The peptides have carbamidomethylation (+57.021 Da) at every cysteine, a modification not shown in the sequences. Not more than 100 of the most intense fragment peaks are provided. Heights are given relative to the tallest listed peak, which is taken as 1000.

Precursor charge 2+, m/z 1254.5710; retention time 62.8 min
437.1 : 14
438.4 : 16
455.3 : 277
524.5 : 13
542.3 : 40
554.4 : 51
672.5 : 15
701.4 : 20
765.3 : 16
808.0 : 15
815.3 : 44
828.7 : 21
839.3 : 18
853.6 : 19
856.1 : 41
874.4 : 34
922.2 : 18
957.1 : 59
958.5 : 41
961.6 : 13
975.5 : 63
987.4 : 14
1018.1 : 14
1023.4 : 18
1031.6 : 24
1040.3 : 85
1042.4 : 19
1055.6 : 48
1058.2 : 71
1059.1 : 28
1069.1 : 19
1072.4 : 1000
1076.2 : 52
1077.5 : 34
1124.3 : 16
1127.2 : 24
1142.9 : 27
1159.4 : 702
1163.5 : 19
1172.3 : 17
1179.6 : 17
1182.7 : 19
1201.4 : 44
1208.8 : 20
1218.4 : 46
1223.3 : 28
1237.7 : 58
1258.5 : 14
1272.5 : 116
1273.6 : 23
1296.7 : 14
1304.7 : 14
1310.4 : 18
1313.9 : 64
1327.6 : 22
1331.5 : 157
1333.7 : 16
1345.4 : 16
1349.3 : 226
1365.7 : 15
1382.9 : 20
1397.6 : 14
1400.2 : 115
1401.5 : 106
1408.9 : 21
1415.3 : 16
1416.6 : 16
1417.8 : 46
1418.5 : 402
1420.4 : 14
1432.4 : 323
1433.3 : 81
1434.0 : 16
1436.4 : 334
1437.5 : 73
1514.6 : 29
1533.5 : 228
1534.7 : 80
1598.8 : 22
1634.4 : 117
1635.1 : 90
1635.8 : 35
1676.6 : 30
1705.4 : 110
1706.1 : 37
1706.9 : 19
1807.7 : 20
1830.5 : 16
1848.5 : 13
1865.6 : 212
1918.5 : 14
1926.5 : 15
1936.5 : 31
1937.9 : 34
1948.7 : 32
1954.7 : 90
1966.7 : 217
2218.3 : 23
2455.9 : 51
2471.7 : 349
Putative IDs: {"IGNAADTCATTCLSPCNFVPNPK": "very strong"}
Modified residues: only the fixed ones
Chemical formula: C104H166N30O36S3
Source protein: Spider venom protein (NPIL_275751, A0A8X6U5C5)
Location: 327-349
Ion assignments: [(455.3, "y(4)"), (554.4, "y(5)"), (701.4, "y(6)"), (815.3, "y(7)"), (1072.4, "y(9)"), (1159.4, "y(10)"), (1272.5, "y(11)"), (1432.4, "y(12)"), (1634.4, "y(14)"), (1705.4, "y(15)"), (1865.6, "y(16)"), (1966.7, "y(17)"), (542.3, "b(6)"), (874.4, "b(9)"), (1076.2, "b(11)"), (1349.3, "b(13)"), (1436.4, "b(14)"), (1954.7, "b(18)"), (1948.7, "y(17)-18"), (856.1, "b(9)-18"), (1058.2, "b(11)-18"), (1218.4, "b(12)-18"), (1331.5, "b(13)-18"), (1418.5, "b(14)-18"), (1676.6, "b(16)-17"), (1936.5, "b(18)-18"), (1533.5, "y(13) or b(15)"), (1059.1, "b(11)-18 iso1"), (1273.6, "y(11) iso1"), (1433.3, "y(12) iso1"), (1437.5, "b(14) iso1")]

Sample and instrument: Origin (species): Nephila pilipes. Conditions of this sample: material: dragline silk. Cleaved with trypsin. The instrument used was LTQ Orbitrap. Fragments were measured at unit resolution, so match them within 0.5 m/z.